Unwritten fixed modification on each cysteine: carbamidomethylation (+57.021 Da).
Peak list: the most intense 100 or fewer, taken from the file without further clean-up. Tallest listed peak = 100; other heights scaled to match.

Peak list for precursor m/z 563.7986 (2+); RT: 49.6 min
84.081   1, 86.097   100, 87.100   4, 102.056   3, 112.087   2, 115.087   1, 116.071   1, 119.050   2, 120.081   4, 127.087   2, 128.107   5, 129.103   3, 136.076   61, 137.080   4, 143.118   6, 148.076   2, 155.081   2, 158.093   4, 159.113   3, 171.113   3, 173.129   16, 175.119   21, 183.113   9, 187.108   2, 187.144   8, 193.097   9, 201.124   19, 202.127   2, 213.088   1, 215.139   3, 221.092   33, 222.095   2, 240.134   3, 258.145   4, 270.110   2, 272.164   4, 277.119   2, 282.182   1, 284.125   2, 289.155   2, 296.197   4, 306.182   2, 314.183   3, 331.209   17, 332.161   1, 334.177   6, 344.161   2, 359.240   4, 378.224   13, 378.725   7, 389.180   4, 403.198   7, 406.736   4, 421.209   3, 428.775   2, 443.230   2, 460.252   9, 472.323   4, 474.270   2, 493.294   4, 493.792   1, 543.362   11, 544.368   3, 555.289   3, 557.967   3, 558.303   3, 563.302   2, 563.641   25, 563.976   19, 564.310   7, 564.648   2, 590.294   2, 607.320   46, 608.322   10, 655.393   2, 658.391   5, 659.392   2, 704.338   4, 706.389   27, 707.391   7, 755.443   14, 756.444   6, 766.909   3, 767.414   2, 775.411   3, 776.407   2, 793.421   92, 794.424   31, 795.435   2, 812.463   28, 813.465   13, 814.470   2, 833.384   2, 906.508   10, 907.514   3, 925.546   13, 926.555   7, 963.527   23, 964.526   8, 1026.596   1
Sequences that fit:
- YGISVFEGVR (99%)
Modifications: none
Formula: C52H79N13O15
Calculated mass: 1125.5819 Da
Precursor error: +0.7 ppm
Share of listed intensity explained: 65%
Bonds covered: 8 of 9
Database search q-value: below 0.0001
Protein match: Branched-chain amino acid aminotransferase (FRAAL4661, Q0RGT3)
Residues: 43-52
Organism: Frankia alni
Residues the ladder does not order: G8-V9
Matched peaks: y1+ +R (175.119), y3+ +GV (331.209), y4+ +E (460.252), y5+ +F (607.320), y6+ +V (706.389), y7+ +S (793.421), y8+ +I (906.508), y9+ +G (963.527), b2+ +YG (221.092), b3+ +I (334.177), b4+ +S (421.209), y1-NH3+ (158.093), y3-NH3+ (314.183), y4-NH3+ (443.230), y5-NH3+ (590.294), y7-H2O+ (775.411), b4-H2O+ (403.198), a2+ (193.097), a3+ (306.182), prec-NH3++ (555.289), int GI-CO (143.118), int SV-CO (159.113), int GI (171.113), int SV (187.108), int GIS-H2O (240.134), int GIS (258.145), int FE (277.119), imm(L/I) (86.097), imm(E) (102.056), imm(R-NH3) (112.087), imm(F) (120.081), imm(Y) (136.076), imm(L/I) iso1 (87.100), imm(Y) iso1 (137.080), b2+ iso1 (222.095), y5+ iso1 (608.322), y6+ iso1 (707.391), y7-H2O+ iso1 (776.407), y7+ iso1 (794.424), y8+ iso1 (907.514), y9+ iso1 (964.526)
Looks chimeric with: VTLGPDALALR (2+, m/z 563.33): b2+ (201.124), y3+ (359.240), y4+ (472.323), y5+ (543.362), y6+ (658.391), y7+ (755.443), y8+ (812.463), y9+ (925.546), y10+ (1026.596)

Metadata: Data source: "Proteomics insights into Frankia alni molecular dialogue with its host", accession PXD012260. The sample analysed here came from Frankia alni ACN14a. Sample details: strain: ACN14a. The enzyme used for digestion was trypsin. The mass spectrometer used for acquisition was Q Exactive.